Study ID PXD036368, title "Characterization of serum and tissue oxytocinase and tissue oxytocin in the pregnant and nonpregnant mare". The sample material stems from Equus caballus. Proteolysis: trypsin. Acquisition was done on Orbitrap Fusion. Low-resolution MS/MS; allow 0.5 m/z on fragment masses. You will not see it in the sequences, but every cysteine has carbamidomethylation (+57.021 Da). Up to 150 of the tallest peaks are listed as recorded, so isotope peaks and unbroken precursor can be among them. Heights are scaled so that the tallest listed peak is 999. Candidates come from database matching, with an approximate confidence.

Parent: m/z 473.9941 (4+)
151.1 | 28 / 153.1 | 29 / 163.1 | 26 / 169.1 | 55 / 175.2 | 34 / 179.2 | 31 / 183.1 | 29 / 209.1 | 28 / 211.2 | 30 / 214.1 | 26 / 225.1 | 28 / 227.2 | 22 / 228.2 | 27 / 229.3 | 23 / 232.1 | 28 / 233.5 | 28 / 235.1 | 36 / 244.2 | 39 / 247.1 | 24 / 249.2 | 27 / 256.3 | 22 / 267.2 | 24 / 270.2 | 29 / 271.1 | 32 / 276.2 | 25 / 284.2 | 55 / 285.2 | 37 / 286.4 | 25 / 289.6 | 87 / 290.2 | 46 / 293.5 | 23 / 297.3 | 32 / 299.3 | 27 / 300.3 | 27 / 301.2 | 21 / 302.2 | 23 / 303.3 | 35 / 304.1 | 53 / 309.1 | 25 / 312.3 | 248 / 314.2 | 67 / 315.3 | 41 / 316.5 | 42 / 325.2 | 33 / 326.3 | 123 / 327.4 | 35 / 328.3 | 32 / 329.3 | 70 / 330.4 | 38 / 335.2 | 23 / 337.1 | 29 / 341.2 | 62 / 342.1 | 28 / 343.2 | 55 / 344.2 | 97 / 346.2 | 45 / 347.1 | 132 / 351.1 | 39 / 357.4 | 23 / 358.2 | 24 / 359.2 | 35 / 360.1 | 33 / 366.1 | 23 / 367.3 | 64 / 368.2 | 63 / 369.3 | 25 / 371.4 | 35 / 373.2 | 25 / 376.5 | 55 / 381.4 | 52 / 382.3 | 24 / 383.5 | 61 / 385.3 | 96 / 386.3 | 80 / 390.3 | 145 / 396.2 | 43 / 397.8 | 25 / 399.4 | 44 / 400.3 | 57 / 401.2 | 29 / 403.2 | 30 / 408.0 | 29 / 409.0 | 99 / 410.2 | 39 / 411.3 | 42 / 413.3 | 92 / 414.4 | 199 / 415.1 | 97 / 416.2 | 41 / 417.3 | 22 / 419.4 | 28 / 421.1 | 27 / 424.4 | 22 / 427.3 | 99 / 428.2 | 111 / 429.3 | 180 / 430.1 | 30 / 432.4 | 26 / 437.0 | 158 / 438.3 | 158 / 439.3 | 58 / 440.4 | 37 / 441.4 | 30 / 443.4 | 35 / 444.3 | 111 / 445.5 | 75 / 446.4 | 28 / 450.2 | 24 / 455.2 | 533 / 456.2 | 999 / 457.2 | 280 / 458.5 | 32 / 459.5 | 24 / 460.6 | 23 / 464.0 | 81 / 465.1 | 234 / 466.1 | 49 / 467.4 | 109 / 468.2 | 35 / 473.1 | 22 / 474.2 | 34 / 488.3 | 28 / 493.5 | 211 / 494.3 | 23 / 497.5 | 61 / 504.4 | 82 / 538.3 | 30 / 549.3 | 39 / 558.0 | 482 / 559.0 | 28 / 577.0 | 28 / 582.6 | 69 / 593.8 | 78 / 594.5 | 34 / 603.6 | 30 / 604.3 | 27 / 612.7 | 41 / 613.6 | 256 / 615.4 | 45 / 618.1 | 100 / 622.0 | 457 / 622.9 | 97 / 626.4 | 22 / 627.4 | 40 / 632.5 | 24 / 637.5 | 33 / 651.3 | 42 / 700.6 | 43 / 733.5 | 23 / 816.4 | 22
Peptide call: FKDIFQEIYDKQYR
ID confidence: high, 95%
Other candidates: none in contention
Mods: none; Elemental formula: C89H129N21O25; Mass error: +0.2 ppm; Intensity explained: 21%; Cleavages seen: 5 of 13; Protein's organism: Equus caballus; Observed mass: 1891.947 Da
Assigned peaks: b7(2+) = 455.2, y8(2+) = 558.0, y9(2+) = 622.0, y7(2+) = 493.5, b6(2+) = 390.3, b5(2+) = 326.3, b4 = 504.4, y10(3+) = 464.0, b5 = 651.3, b2 = 276.2